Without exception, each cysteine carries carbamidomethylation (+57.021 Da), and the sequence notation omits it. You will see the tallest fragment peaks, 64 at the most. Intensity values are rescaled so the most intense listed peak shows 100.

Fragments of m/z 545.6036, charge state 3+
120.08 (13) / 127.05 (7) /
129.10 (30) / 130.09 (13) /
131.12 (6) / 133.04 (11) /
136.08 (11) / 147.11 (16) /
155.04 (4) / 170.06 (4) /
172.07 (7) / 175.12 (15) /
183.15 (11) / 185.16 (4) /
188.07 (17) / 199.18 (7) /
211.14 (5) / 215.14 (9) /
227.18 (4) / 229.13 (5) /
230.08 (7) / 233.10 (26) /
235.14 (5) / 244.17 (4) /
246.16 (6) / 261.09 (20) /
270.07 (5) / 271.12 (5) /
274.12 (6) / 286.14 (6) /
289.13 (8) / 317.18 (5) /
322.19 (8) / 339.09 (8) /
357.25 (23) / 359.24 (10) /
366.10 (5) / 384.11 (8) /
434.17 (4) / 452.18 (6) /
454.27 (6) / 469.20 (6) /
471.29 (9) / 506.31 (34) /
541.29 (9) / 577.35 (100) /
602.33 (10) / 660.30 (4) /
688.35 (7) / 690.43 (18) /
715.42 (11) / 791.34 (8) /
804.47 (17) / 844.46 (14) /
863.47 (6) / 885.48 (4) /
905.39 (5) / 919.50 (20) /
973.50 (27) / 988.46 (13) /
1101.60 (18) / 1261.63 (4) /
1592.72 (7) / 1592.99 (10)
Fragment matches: 147.11 = y1 | 357.25 = y3 | 471.29 = y4 | 602.33 = y5 | 715.42 = y6 | 844.46 = y7 | 973.50 = y8 | 1101.60 = y9 | 1261.63 = y10 | 261.09 = b2 | 791.34 = b6 | 129.10 = y1-H2O | 130.09 = y1-NH3 | 454.27 = y4-NH3 | 452.18 = b7-NH3^2+ | 233.10 = a2 | 133.04 = imm. C(cam)
Best candidate: MEICKEELMNPIK (prob. 99%)
Chemical formula: C69H119N17O22S3; Theoretical neutral mass: 1633.7878 Da; Precursor mass error: +0.7 ppm; Explained intensity: 34%; Cleavages seen: 10 of 12; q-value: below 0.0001; Protein: Inorganic pyrophosphatase (A0A3Q0KVG2); Residues: 75-87; Organism: Schistosoma mansoni
Apparently also in the isolation window: LGDVYVNDAFGTAHR, charge 3, m/z 545.60; its peaks: 175.12 = y1 | 286.14 = b3 | 541.29 = y5 | 688.35 = y6 | 988.46 = y9

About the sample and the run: The sample is from Schistosoma mansoni. Experimental condition: material: esophageal fragment; time: adult, 45 days after mouse infection. The protease here was trypsin.